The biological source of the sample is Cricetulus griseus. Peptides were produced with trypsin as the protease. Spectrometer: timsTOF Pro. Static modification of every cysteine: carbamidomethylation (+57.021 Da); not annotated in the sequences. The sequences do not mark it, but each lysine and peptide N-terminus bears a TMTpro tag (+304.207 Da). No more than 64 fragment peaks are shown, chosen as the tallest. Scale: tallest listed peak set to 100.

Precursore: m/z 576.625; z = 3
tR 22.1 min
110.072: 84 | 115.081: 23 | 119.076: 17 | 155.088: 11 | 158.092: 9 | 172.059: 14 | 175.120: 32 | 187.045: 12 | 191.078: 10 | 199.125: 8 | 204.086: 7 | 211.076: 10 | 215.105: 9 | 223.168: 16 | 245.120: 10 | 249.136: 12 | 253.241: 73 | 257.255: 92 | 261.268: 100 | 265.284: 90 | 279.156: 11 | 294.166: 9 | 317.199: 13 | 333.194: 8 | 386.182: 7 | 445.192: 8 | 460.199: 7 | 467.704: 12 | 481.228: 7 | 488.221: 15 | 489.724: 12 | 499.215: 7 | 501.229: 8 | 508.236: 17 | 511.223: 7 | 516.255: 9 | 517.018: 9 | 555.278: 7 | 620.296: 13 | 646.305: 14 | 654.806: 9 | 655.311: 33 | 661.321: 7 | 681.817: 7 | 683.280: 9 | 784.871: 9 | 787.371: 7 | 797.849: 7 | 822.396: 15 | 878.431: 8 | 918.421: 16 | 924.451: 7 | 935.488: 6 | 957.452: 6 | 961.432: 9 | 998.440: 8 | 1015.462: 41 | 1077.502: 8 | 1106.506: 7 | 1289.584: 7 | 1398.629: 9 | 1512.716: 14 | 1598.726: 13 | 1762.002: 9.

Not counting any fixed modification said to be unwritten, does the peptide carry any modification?
No, there is none to report.

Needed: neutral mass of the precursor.
(m/z − 1.00728) × 3 = 1726.853 Da.

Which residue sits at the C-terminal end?
Arginine [R].

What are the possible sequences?
* DHRPPCAQEASR: 99%

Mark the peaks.
imm H at 110.07 | y1-NH3 at 158.09 | y1 at 175.12 | y2-NH3 at 245.12 | b2²⁺ at 279.16 | y3 at 333.19 | y9²⁺ at 508.24 | y11-NH3²⁺ at 646.31 | y11²⁺ at 654.81 | y6 at 661.32 | PPCAQE internal at 683.28 | y8 at 918.42 | y9-NH3 at 998.44 | y9 at 1015.46

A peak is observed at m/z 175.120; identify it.
The peak at m/z 175.120 comes from y1, that is, the last residue (R), charge 1+.

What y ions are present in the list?
y1, y3, y6, y8, y9 and y11.

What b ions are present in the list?
b2.